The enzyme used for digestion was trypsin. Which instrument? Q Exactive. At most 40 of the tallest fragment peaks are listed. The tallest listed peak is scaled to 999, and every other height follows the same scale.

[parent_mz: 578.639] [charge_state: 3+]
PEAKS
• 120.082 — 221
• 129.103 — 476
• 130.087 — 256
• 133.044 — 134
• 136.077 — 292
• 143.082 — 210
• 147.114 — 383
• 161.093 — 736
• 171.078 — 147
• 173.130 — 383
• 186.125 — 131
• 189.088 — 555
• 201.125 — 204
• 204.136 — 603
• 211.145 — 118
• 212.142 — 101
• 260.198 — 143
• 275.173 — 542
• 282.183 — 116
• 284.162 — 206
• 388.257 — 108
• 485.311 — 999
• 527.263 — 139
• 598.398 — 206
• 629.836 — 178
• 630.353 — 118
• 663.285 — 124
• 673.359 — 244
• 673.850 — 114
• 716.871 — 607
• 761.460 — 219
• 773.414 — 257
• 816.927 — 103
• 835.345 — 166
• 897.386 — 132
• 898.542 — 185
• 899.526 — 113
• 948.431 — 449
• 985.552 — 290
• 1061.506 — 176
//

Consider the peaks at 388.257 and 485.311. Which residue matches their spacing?
A difference of 97.054 is observed; it matches proline (P), residue mass 97.053.

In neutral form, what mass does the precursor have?
1732.895 Da, which is the difference m/z − 1.00728 multiplied by 3.

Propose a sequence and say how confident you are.
TSLSSC[+57.0215]LSHYLPLAGK, probability 0.99

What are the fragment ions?
485.311 -> y5 | 161.093 -> a2 | 716.871 -> y13^2+ | 204.136 -> y2 | 189.088 -> b2 | 275.173 -> y3 | 129.103 -> y1-H2O | 147.114 -> y1 | 173.130 -> int. SL-CO | 136.077 -> immonium Y | 985.552 -> y9 | 773.414 -> y14^2+ | 130.087 -> y1-NH3 | 673.359 -> y12^2+ | 761.460 -> y7 | 284.162 -> b3-H2O | 598.398 -> y6 | 201.125 -> int. SL | 629.836 -> y11^2+ | 171.078 -> b2-H2O | 133.044 -> immonium C(cam) | 186.125 -> y2-H2O | 211.145 -> int. LP | 282.183 -> int. PLA | 388.257 -> y4 | 816.927 -> y15^2+

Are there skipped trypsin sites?
Zero missed sites.

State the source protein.
Uncharacterized protein (At5g39080, A0A654G6D8), residues 67 to 82 (other genes whose proteins hold it: 3).

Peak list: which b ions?
b2.